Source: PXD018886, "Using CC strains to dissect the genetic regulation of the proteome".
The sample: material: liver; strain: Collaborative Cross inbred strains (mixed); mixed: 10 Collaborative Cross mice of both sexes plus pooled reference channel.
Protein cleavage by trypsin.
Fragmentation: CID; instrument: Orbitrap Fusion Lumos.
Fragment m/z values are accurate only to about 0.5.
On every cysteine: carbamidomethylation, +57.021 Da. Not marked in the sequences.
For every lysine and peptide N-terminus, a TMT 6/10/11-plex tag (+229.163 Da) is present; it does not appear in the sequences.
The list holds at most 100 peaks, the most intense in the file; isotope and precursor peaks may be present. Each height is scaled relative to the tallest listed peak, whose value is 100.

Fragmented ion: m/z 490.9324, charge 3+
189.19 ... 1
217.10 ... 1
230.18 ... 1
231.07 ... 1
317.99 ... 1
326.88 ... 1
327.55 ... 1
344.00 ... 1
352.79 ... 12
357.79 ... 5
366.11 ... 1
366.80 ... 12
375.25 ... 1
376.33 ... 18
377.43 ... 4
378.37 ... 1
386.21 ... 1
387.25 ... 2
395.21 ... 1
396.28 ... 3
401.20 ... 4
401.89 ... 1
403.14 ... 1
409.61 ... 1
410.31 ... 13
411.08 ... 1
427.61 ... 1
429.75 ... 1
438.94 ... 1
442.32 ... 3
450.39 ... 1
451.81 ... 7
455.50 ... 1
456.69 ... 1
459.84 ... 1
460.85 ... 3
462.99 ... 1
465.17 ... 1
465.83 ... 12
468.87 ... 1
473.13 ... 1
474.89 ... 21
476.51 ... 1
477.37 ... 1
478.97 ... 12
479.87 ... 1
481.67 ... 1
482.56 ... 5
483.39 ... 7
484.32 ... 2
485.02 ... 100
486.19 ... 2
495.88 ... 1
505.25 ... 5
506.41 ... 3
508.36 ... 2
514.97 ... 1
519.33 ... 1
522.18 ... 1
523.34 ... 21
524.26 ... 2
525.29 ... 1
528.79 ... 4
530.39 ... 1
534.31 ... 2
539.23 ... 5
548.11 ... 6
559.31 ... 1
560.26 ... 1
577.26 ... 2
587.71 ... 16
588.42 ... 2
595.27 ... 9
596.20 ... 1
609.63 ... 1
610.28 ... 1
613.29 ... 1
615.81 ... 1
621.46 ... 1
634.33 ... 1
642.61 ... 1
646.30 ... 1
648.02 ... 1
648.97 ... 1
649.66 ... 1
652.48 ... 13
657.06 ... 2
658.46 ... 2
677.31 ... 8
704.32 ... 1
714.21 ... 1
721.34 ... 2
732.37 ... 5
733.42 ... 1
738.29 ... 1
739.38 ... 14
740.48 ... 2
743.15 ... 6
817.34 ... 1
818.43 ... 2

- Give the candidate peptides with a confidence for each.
  FMSHSEFK
P(correct): 99%

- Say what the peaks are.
  b4-H2O++ 357.79; b4++ 366.80; y1 376.33; y1 isotope 377.43; b5-H2O++ 401.20; b5++ 410.31; b6-H2O++ 465.83; b6++ 474.89; prec-H2O+++ 485.02; y2-H2O 505.25; b2 508.36; y2 523.34; y2 isotope 524.26; b3-H2O 577.26; b3 595.27; b3 isotope 596.20; y3 652.48; b4 732.37; b4 isotope 733.42; y4 739.38; y4 isotope 740.48